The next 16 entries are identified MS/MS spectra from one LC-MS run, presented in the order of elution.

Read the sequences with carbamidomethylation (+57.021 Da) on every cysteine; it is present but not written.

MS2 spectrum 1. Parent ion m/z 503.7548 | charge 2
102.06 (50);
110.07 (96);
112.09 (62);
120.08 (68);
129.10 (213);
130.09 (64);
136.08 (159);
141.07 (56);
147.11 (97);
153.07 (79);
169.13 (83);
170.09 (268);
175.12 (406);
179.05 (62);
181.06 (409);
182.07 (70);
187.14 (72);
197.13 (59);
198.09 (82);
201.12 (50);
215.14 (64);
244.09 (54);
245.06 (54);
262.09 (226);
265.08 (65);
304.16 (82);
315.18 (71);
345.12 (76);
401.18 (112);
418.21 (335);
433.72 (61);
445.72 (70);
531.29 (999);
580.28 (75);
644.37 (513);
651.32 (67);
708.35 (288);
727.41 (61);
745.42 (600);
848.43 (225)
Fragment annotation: 531.29 = y4, 745.42 = y6, 644.37 = y5, 175.12 = y1, 418.21 = y3, 262.09 = b2, 401.18 = y3-NH3, 304.16 = y2, 198.09 = b2-CH4SO, 345.12 = b3-H2O, 187.14 = int(TI-CO), 215.14 = int(TI), 112.09 = immonium R-NH3, 727.41 = y6-H2O, 197.13 = int(TI-H2O), 244.09 = int(NE), 245.06 = b2-NH3, 102.06 = immonium E
Best candidate: NM[+15.9949]TILNER
Confidence: 0.99

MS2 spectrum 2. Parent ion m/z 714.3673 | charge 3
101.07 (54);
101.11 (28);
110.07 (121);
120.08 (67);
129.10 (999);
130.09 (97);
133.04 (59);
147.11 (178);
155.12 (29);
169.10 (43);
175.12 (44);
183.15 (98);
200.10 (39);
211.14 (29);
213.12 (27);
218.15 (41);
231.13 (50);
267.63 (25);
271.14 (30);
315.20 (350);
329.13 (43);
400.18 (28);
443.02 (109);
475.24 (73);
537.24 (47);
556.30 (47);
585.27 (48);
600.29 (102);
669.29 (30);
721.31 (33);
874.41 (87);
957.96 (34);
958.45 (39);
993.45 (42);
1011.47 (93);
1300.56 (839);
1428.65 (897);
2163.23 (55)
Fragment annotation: 129.10 = y1-H2O, 315.20 = y3, 147.11 = y1, 110.07 = immonium H, 130.09 = y1-NH3, 1011.47 = y9, 874.41 = y8, 475.24 = y4, 120.08 = immonium F, 133.04 = immonium C(cam), 101.07 = immonium Q, 329.13 = int(CPA), 993.45 = y9-H2O, 218.15 = y2, 271.14 = int(AAQ), 211.14 = b2-NH3, 400.18 = int(EAAQ), 101.11 = a1
Best candidate: KVEAAQFVEKHGDQVCPAK
Confidence: 0.90

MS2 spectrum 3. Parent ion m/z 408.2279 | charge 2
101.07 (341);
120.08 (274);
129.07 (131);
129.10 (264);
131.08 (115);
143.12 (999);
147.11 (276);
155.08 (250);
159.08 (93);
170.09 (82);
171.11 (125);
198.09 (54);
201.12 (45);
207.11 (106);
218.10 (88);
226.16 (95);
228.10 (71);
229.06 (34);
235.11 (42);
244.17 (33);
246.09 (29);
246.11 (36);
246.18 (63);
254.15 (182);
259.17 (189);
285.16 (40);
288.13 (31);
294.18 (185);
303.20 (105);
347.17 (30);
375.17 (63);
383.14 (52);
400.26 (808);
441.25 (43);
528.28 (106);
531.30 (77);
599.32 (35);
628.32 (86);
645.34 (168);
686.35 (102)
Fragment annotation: 143.12 = a2, 400.26 = y4, 147.11 = y1, 129.10 = y1-H2O, 155.08 = int(PG), 254.15 = int(PGV), 645.34 = y6, 171.11 = b2, 303.20 = y3, 218.10 = int(NM-CO), 628.32 = y6-NH3, 531.30 = y5, 246.18 = y2, 285.16 = b3, 246.09 = int(NM)
Best candidate: GLNMPGVK
Confidence: 0.99
Looks chimeric with: GASASFFK, charge 2, m/z 407.71; its peaks: 129.07 = b2, 294.18 = y2, 441.25 = y3, 528.28 = y4, 599.32 = y5, 686.35 = y6

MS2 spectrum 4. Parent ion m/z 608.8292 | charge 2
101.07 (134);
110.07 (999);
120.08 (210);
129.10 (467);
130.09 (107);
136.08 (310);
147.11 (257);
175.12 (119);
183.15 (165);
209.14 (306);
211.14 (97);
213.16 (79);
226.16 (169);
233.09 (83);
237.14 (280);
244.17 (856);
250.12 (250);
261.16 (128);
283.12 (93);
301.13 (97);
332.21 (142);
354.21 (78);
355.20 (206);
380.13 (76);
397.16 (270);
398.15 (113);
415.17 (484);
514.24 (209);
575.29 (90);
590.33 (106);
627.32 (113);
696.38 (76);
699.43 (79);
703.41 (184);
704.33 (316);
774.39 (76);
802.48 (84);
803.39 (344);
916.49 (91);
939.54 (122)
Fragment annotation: 110.07 = immonium H, 244.17 = y2, 415.17 = b3, 129.10 = y1-H2O, 136.08 = immonium Y, 209.14 = int(HV-CO), 237.14 = int(HV), 397.16 = b3-H2O, 147.11 = y1, 250.12 = a2, 120.08 = immonium F, 514.24 = b4, 355.20 = y3-NH3, 703.41 = y6, 226.16 = y2-H2O, 101.07 = immonium Q, 261.16 = int(LF), 939.54 = y8, 398.15 = b3-NH3, 627.32 = b5, 130.09 = y1-NH3, 590.33 = y5, 301.13 = int(YH), 802.48 = y7, 213.16 = int(VL), 354.21 = y3-H2O, 774.39 = b6
Best candidate: NYHVLFAQPK
Confidence: 0.99

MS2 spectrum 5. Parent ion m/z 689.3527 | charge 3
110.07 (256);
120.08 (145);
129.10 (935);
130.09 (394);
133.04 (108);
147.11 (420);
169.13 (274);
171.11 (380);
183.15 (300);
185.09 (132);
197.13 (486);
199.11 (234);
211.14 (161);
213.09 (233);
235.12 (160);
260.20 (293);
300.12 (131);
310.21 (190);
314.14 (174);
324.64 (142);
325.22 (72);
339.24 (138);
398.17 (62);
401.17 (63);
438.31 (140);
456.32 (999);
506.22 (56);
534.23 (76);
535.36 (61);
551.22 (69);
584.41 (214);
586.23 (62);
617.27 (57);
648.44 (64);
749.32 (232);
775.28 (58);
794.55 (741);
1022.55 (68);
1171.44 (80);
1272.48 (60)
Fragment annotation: 456.32 = y4, 129.10 = y1-H2O, 794.55 = y7, 197.13 = int(PV), 147.11 = y1, 130.09 = y1-NH3, 171.11 = a2, 183.15 = int(PI-CO), 260.20 = y2, 169.13 = int(PV-CO), 110.07 = immonium H, 199.11 = b2, 213.09 = int(PD), 749.32 = b7, 584.41 = y5, 310.21 = int(PVI), 314.14 = b3, 211.14 = int(PI), 235.12 = int(PH), 120.08 = immonium F, 438.31 = y4-H2O, 339.24 = int(PIK), 185.09 = int(SP), 300.12 = int(PDS), 133.04 = immonium C(cam), 534.23 = int(PDSPH), 325.22 = int(KPV), 648.44 = int(PIKPVI), 401.17 = b4, 535.36 = int(PIKPV), 617.27 = b6-H2O
Best candidate: TPDSPHNFCTDPIKPVIK
Confidence: 0.99

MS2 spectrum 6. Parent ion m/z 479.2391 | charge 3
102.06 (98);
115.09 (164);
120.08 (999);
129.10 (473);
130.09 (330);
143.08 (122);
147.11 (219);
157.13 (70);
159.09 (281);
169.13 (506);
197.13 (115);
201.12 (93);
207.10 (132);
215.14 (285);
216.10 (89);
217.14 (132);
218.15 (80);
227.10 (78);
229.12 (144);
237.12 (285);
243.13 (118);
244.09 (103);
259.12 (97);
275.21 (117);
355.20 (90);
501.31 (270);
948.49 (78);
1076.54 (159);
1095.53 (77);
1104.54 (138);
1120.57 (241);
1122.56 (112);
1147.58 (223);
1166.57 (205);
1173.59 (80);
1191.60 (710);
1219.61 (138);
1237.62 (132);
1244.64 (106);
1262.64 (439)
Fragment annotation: 120.08 = immonium F, 129.10 = y1-H2O, 130.09 = y1-NH3, 159.09 = immonium W, 501.31 = y4, 147.11 = y1, 217.14 = a2, 275.21 = y2, 102.06 = immonium E, 355.20 = int(PEK), 1173.59 = y9-H2O, 948.49 = y7
Best candidate: LMNEFNWPEKK
Confidence: 0.90

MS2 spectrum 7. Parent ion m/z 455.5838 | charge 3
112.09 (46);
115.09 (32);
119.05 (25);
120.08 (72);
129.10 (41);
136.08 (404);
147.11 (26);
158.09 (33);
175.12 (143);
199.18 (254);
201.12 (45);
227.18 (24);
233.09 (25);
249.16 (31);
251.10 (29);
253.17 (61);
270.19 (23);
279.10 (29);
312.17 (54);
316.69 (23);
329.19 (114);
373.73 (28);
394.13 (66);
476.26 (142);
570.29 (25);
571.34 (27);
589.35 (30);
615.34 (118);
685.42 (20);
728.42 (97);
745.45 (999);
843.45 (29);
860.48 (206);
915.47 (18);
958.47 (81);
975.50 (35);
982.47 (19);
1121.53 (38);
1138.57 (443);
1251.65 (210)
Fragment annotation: 745.45 = y6, 1138.57 = y9, 136.08 = immonium Y, 199.18 = a2, 1251.65 = y10, 860.48 = y7, 175.12 = y1, 476.26 = y4, 615.34 = y5-NH3, 329.19 = y3, 728.42 = y6-NH3, 958.47 = y8-NH3, 120.08 = immonium F, 394.13 = int(YDD), 312.17 = y3-NH3, 112.09 = immonium R-NH3, 1121.53 = y9-NH3, 975.50 = y8, 158.09 = y1-NH3, 843.45 = y7-NH3, 251.10 = int(YD-CO), 279.10 = int(YD), 227.18 = b2, 270.19 = int(IR), 316.69 = y5 2+
Best candidate: IIYDDIRFPGR
Confidence: 0.99

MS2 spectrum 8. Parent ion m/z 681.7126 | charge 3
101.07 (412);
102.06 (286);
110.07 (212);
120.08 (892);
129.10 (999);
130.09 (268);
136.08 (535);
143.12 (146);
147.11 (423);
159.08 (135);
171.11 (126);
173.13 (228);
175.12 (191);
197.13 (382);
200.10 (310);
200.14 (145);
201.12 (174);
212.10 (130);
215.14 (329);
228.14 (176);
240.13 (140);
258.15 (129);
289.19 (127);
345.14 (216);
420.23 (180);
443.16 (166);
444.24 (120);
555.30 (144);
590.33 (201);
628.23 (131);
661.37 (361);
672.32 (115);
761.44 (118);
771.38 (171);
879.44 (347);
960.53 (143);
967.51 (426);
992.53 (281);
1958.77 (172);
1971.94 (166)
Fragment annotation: 129.10 = y1-H2O, 967.51 = b9-H2O, 147.11 = y1, 101.07 = immonium Q, 661.37 = y7, 215.14 = a2, 102.06 = a1, 130.09 = y1-NH3, 590.33 = y6, 420.23 = y4, 228.14 = int(VAG), 201.12 = y2-NH3, 771.38 = b7, 200.14 = y2-H2O, 289.19 = y3, 672.32 = b6
Best candidate: EIEKGDVLTVAQVAGIMAAK
Confidence: 0.90

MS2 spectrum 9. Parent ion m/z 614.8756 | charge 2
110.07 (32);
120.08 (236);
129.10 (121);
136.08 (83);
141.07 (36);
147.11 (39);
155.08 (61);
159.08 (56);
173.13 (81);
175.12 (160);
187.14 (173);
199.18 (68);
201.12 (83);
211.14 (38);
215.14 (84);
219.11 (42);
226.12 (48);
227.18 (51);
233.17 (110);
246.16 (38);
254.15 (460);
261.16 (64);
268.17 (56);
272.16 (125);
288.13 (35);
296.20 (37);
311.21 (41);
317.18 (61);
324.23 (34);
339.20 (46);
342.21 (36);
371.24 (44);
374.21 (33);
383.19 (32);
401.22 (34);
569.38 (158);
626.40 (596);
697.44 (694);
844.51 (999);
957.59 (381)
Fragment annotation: 844.51 = y8, 697.44 = y7, 626.40 = y6, 254.15 = b3-H2O, 957.59 = y9, 120.08 = immonium F, 175.12 = y1, 569.38 = y5, 272.16 = b3, 233.17 = int(LF-CO), 201.12 = int(SI), 173.13 = int(SI-CO), 199.18 = int(IL-CO), 261.16 = int(LF), 155.08 = int(GP), 159.08 = b2, 268.17 = int(GPL), 227.18 = int(IL), 226.12 = int(AGP), 339.20 = int(AGPL), 219.11 = int(FA), 211.14 = int(PL), 246.16 = y2, 141.07 = b2-H2O, 342.21 = y3-NH3, 324.23 = int(PLL)
Best candidate: ASILFAGPLLAR
Confidence: 0.99

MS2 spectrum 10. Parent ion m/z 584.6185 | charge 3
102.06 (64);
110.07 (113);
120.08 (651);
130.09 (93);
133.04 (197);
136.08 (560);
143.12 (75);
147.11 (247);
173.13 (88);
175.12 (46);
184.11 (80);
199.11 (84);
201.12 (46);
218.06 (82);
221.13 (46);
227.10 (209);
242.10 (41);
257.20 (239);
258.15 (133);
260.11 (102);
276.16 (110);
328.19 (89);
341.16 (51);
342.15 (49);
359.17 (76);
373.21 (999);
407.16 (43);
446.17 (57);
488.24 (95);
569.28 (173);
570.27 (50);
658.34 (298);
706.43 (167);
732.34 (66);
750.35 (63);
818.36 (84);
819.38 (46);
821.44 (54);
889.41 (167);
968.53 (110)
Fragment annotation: 373.21 = y3, 136.08 = immonium Y, 658.34 = y6, 147.11 = y1, 227.10 = int(PE), 133.04 = immonium C(cam), 569.28 = b5-H2O, 889.41 = y8, 258.15 = y2-H2O, 276.16 = y2, 260.11 = b2, 488.24 = y4, 130.09 = y1-NH3, 328.19 = int(VLD), 199.11 = int(PE-CO), 818.36 = y7, 218.06 = int(CG), 359.17 = b3, 732.34 = b6-H2O, 102.06 = immonium E, 750.35 = b6, 446.17 = int(CGID), 341.16 = b3-H2O, 570.27 = b5-NH3, 342.15 = b3-NH3, 242.10 = b2-H2O
Best candidate: QMVLDYLACGIDPEK
Confidence: 0.99

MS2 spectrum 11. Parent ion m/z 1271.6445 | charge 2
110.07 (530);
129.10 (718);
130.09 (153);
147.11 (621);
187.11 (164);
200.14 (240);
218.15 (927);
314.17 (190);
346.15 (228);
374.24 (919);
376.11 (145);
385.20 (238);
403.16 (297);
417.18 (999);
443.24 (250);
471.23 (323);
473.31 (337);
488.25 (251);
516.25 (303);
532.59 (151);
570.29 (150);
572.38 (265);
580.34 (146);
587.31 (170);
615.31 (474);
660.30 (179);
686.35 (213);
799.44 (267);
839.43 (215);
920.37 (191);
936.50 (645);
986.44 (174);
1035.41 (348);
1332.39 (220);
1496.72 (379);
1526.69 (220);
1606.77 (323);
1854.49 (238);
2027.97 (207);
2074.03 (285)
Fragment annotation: 417.18 = b4, 218.15 = y2, 374.24 = y4, 129.10 = y1-H2O, 936.50 = b9, 147.11 = y1, 110.07 = immonium H, 615.31 = b6, 1496.72 = b14, 473.31 = y5, 1606.77 = y15, 516.25 = b5, 403.16 = int(GMDV), 799.44 = b8, 572.38 = y6, 488.25 = a5, 200.14 = y2-H2O, 346.15 = int(MDV), 314.17 = int(DVV), 660.30 = int(PEGYNV), 130.09 = y1-NH3, 376.11 = int(MED)
Best candidate: LGMDVVLAHPEGYNVMEDVVGVAK
Confidence: 0.90

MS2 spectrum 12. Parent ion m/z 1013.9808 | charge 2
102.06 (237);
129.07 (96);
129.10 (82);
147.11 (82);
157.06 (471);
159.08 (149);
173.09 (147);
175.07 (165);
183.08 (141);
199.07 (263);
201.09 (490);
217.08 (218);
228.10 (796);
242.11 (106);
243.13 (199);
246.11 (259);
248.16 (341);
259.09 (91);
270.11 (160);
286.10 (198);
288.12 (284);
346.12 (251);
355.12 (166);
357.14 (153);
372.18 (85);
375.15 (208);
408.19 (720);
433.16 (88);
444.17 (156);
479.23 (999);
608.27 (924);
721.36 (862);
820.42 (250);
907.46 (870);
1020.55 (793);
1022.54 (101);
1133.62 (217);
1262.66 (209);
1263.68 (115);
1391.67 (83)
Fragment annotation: 479.23 = y4, 608.27 = y5, 907.46 = y8, 721.36 = y6, 228.10 = b3-H2O, 1020.55 = y9, 408.19 = y3, 201.09 = int(AE), 157.06 = b2-H2O, 248.16 = y2, 288.12 = int(SAE), 199.07 = int(ES-H2O), 246.11 = b3, 346.12 = int(SEE), 820.42 = y7, 102.06 = immonium E, 217.08 = int(ES), 1133.62 = y10, 1262.66 = y11, 375.15 = b4, 243.13 = int(EI), 175.07 = b2, 270.11 = int(SAE-H2O), 444.17 = b5-H2O, 357.14 = b4-H2O, 159.08 = int(SA), 173.09 = int(AE-CO), 183.08 = int(AE-H2O), 259.09 = int(EE), 433.16 = int(SSEE), 372.18 = int(EEI), 147.11 = y1, 129.10 = y1-H2O
Best candidate: SSAESSSEEILSVIEACTK
Confidence: 0.99

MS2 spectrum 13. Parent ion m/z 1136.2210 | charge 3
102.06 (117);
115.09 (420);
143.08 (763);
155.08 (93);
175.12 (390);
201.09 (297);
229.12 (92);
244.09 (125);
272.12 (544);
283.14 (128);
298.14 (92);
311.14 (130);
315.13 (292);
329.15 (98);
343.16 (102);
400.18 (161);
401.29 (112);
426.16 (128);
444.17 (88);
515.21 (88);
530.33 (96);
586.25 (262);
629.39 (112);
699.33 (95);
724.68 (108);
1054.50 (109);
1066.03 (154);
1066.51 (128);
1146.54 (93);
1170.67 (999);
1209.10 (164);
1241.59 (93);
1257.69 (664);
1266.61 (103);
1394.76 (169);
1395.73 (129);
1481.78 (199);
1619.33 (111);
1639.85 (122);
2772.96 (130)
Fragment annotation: 1170.67 = y10, 143.08 = b2, 272.12 = b3, 115.09 = a2, 175.12 = y1, 201.09 = int(AE), 315.13 = int(AGAD), 586.25 = b7, 1481.78 = y13, 1394.76 = y12, 400.18 = b5, 244.09 = int(GAD), 1639.85 = y15, 102.06 = immonium E, 629.39 = y5, 401.29 = y3, 1054.50 = y19 2+, 343.16 = b4, 329.15 = int(AEAG), 530.33 = y4, 699.33 = b8, 229.12 = int(DI)
Best candidate: AAEAGADILDTAISSM[+15.9949]SM[+15.9949]GTSHSPTETIVEILR
Confidence: 0.99

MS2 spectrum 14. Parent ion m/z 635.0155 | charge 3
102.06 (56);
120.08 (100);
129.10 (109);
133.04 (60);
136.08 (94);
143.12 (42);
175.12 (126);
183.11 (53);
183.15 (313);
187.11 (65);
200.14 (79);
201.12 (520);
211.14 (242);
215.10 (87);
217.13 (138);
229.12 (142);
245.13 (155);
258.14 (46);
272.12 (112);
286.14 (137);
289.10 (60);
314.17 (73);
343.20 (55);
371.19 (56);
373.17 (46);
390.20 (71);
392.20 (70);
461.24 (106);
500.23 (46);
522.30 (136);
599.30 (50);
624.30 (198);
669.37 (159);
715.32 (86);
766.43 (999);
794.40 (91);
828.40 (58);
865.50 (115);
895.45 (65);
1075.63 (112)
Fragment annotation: 766.43 = y6, 669.37 = y5, 522.30 = y4, 175.12 = y1, 865.50 = y7, 1075.63 = y9, 120.08 = immonium F, 715.32 = b7, 200.14 = a2, 392.20 = int(PFF), 133.04 = immonium C(cam), 828.40 = b8
Best candidate: NLCQAAGLPIVPFFTVR
Confidence: 0.90
Looks chimeric with: DLGVDVVIEATGIYANEK, charge 3, m/z 636.00; its peaks: 229.12 = b2, 286.14 = b3, 390.20 = y3, 461.24 = y4, 500.23 = b5, 599.30 = b6, 624.30 = y5, 794.40 = y7, 895.45 = y8

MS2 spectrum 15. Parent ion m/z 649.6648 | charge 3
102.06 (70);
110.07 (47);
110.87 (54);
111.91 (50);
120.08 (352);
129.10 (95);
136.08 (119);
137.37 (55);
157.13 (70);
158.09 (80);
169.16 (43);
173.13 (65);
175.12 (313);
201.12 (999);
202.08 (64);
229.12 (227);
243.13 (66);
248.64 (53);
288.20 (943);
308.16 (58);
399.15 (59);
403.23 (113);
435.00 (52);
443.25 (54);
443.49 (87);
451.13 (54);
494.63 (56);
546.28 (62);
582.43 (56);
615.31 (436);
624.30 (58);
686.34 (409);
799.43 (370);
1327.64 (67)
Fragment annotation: 201.12 = a2, 288.20 = y2, 615.31 = y5, 686.34 = y6, 799.43 = y7, 120.08 = immonium F, 175.12 = y1, 229.12 = b2, 403.23 = y3, 158.09 = y1-NH3, 102.06 = immonium E, 243.13 = int(LE), 202.08 = int(NS), 399.15 = int(APDD), 308.16 = y5 2+
Best candidate: DINSFDLETLIAPDDLR
Confidence: 0.90

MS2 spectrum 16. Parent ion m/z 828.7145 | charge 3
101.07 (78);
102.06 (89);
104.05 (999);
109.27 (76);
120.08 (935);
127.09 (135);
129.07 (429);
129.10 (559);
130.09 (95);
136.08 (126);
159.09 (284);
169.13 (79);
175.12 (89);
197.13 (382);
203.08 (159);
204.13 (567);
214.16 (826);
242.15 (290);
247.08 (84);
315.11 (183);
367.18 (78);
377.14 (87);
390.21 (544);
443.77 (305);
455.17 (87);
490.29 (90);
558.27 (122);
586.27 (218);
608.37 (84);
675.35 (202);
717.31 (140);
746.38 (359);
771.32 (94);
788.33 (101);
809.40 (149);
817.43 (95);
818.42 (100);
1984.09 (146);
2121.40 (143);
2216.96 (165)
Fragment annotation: 104.05 = immonium M, 120.08 = immonium F, 214.16 = a2, 204.13 = y2, 129.10 = y1-H2O, 390.21 = y3, 129.07 = int(AG), 746.38 = y7, 242.15 = b2, 159.09 = immonium W, 586.27 = int(PGCTGI), 675.35 = y6, 315.11 = int(PGC), 203.08 = int(MA), 809.40 = b8-H2O, 817.43 = y8, 130.09 = y1-NH3, 102.06 = immonium E, 377.14 = int(DNF), 247.08 = int(MD), 101.07 = a1
Best candidate: QIPGCTGIMAMMDNFAAGEVWGK
Confidence: 0.90

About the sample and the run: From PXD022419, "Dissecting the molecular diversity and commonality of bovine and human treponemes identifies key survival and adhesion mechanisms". Proteolysis: trypsin. Instrument for these spectra: Q Exactive.